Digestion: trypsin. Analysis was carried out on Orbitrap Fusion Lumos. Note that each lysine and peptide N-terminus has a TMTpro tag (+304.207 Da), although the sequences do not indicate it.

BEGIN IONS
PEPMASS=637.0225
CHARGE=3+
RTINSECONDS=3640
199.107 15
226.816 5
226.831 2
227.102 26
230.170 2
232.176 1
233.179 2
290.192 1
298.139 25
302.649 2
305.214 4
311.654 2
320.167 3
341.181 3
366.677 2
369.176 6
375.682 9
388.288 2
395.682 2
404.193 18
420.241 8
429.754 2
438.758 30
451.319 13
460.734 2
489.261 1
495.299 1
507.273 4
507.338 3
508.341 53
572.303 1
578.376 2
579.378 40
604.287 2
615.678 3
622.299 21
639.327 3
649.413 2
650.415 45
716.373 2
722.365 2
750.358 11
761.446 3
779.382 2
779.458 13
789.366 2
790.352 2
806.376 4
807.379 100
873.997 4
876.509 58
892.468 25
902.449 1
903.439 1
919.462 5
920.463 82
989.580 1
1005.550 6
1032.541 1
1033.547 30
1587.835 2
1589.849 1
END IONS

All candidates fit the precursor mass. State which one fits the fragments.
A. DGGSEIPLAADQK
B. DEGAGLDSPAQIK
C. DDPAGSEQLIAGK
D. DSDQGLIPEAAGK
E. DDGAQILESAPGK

D = DSDQGLIPEAAGK. The b and y ions that match come to 5 for A, 2 for B, 5 for C, 16 for D and 3 for E.

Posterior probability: 0.99
Marked peaks:
451.319 y1 +K
508.341 y2 +G
579.378 y3 +A
290.192 y3²⁺
650.415 y4 +A
779.458 y5 +E
876.509 y6 +P
438.758 y6²⁺
495.299 y7²⁺ +I
420.241 b1 +D
507.273 b2 +S
622.299 b3 +D
750.358 b4 +Q
807.379 b5 +G
920.463 b6 +L
1033.547 b7 +I
761.446 y5-H2O
429.754 y6-H2O²⁺
489.261 b2-H2O
604.287 b3-H2O
789.366 b5-H2O
790.352 b5-NH3
902.449 b6-H2O
903.439 b6-NH3
722.365 a4
779.382 a5
892.468 a6
1005.550 a7
199.107 internal-PE-CO
227.102 internal-PE
298.139 internal-PEA
369.176 internal-PEAA
305.214 whole tag